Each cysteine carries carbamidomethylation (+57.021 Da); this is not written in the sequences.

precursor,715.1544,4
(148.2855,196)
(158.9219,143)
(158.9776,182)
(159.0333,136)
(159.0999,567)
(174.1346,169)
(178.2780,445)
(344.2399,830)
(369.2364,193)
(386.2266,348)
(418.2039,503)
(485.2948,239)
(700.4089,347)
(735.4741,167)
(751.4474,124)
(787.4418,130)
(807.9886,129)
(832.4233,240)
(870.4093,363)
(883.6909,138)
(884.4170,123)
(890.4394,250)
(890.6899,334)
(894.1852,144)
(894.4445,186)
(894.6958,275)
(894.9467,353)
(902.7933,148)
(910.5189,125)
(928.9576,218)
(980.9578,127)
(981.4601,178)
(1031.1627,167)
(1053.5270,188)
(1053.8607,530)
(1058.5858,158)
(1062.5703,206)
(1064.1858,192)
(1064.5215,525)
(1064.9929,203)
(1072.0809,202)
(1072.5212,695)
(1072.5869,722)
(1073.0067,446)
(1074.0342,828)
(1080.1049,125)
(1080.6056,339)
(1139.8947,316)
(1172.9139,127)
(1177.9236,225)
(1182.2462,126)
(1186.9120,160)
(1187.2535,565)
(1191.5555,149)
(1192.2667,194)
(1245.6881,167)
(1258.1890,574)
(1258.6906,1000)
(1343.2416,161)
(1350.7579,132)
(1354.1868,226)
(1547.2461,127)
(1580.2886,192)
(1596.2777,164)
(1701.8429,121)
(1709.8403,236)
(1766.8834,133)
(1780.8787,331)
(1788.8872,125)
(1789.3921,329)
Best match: RLGSPATSVPGM[Oxidation]GLHPPGPPLARPILPR
How sure: good
Formula: C128H213N39O33S
Theoretical neutral mass: 2856.5909 Da
Share of listed intensity explained: 26%
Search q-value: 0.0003
Source protein: Endoplasmic reticulum junction formation protein lunapark (Lnpk, Q7TQ95)
Taxon: Mus musculus
Order taken from the database: L2-G3, S4-T7, V9-G13, H15-A22, R23-I25, L26-P27
Fragment assignments: 159.10: z1+, 174.13: c1+, 344.24: c3+, 369.24: z3+, 700.41: c7+, 735.47: z6+, 751.45: z14++, 787.44: c8+, 807.99: z15++, 1062.57: c22++, 1080.10: z21++, 1245.69: c25++, 1258.19: z25++, 1258.69: z25++ M+1, 1343.24: z27++, 1350.76: c27++

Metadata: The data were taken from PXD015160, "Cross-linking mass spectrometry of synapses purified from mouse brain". The sample originates from Mus musculus. Experimental condition: material: hippocampal synaptosomes; treatment: DSSO cross-linking. Digestion protease: trypsin. The instrument in this experiment was LTQ Orbitrap; ions were fragmented by ETD.